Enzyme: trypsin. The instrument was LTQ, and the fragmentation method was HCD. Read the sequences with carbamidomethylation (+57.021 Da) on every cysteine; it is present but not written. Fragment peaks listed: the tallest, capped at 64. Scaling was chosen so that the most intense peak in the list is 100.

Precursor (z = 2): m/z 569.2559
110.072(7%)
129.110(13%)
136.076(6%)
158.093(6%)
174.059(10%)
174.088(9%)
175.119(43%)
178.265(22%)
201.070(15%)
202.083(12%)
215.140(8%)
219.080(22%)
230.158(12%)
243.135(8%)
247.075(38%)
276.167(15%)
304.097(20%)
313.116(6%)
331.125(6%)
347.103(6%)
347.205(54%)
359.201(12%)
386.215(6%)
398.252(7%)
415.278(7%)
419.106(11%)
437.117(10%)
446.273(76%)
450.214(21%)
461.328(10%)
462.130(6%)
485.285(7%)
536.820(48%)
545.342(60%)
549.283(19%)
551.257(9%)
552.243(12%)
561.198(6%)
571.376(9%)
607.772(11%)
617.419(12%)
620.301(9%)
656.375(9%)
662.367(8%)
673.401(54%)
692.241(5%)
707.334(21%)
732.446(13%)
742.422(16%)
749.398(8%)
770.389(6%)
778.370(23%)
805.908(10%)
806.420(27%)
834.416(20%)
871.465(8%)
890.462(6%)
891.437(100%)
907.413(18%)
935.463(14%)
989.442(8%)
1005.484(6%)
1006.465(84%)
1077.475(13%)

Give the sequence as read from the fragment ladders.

The precursor's neutral mass is 1136.497 Da, given m/z 569.2559 and charge 2+.

Series: y; read from: C-terminus; start: water plus a proton (19.018):
y1 175.119: +156.101 = R
y2 276.167: +101.048 = T
y3 347.205: +71.038 = A
y4 446.273: +99.068 = V
y5 545.342: +99.069 = V
y7 834.416: +289.074 = a gap that could be C(+57.02) + E
y8 891.437: +57.021 = G
y9 1006.465: +115.028 = D
Subtract the last y ion from the whole peptide (MH+): 131.04 = M

Starting from a proton (1.007), the b series reads from the N-terminus:
b2 247.075: +246.068 = a gap that could be D + M
b3 304.097: +57.022 = G
b? 692.241: +388.144 = unidentified residues

These singly charged ions give only part of the sequence: MDG[289.074 Da]VVATR.

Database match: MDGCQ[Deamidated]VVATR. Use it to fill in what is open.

Gap 289.074 -> C[Carbamidomethyl]Q[Deamidated] (289.073)
Its calculated mass is 1136.495 Da, and the precursor gives 1136.497.

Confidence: near certain
Ions assigned: y8 = 891.44; y9 = 1006.47; y4 = 446.27; y5 = 545.34; y3 = 347.21; y1 = 175.12; b2 = 247.08; a2 = 219.08; b3 = 304.10; y7 = 834.42; y2 = 276.17; y6-18 = 656.38; y9-17 = 989.44; internal DGCQ[Deamidated] = 462.13; internal GCQ[Deamidated] = 347.10; y1-17 = 158.09; b6 = 692.24